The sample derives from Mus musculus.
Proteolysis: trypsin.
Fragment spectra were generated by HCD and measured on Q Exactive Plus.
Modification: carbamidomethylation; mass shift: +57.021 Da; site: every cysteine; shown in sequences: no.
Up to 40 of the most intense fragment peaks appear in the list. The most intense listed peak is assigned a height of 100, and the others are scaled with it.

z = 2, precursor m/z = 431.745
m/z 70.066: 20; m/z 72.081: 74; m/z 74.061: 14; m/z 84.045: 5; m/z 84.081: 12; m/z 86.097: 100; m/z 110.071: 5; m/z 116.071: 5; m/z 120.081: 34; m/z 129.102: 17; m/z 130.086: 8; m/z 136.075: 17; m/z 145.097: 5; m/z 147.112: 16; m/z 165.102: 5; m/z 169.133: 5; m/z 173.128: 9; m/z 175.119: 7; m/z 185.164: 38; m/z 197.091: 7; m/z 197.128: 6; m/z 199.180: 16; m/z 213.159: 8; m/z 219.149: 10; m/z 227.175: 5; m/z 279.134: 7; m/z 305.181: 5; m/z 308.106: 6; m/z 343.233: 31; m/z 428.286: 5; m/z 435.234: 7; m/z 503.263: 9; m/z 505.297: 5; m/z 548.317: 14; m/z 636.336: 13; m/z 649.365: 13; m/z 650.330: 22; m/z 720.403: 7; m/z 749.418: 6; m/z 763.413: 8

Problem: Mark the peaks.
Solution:
ion	m/z
Imm-P	70.066
Imm-V	72.081
Imm-K-17	84.081
Imm-L/I	86.097
Imm-F	120.081
y1-18	129.102
y1-17	130.086
y1	147.112
int PV-28	169.133
a2	185.164
int PV	197.128
b2	213.159
int FC	308.106
y3	343.233
y4	503.263
y5	650.330
y6	763.413

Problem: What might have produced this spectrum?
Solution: VLFCPVK
Confidence: 0.99

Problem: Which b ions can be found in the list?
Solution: b2.